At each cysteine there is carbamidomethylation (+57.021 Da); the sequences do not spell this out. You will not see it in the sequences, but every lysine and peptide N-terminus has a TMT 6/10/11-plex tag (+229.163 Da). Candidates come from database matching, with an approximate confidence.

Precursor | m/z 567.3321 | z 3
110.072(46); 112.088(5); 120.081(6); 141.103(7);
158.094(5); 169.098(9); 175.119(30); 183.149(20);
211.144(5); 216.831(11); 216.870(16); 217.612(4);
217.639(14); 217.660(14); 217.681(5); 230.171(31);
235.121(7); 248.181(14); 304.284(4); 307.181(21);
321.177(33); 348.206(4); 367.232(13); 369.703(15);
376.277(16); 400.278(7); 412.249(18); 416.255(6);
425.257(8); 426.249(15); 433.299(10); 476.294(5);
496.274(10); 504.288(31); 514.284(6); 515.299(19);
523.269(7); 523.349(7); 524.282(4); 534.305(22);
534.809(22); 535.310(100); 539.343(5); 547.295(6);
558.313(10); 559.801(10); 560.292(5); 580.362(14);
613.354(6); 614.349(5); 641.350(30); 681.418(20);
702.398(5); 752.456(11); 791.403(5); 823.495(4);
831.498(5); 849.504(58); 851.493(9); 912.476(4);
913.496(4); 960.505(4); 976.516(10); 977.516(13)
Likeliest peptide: HHHPLPATGFK
Match confidence: 99%
Modified residues: only the fixed ones; Elemental formula: C74[13C]8H124N20[15N]2O17; Calculated monoisotopic mass: 1698.9724 Da; Intensity explained: 44%; Bond coverage: 10 of 10; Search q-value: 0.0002; From protein: RNA methyltransferase (Mepce, G3V656); Order not shown by the fragments: none
Fragment ions:
y1 +K: 376.277
y2 +F: 523.349
y3 +G: 580.362
y4 +T: 681.418
y5 +A: 752.456
y6 +P: 849.504
y6^2: 425.257
b1 +H: 367.232
b2 +H: 504.288
b3 +H: 641.350
b3^2: 321.177
b4^2 +P: 369.703
b5 +L: 851.493
b5^2: 426.249
y6-H2O: 831.498
y6-H2O^2: 416.255
a2: 476.294
a3: 613.354
a5: 823.495
int(HPL): 348.206
Imm-H: 110.072
Imm-F: 120.081
intact tag: 230.171

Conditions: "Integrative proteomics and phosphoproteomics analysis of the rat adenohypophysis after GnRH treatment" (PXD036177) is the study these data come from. The material is from Rattus norvegicus. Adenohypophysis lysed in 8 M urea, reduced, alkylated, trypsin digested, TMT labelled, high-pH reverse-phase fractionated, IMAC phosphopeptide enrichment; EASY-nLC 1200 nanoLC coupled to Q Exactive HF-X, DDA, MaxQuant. Sample details: material: adenohypophysis; multiplexed conditions: negative control and GnRH (gonadorelin) treated. Protein cleavage by trypsin. Fragmentation was carried out by HCD.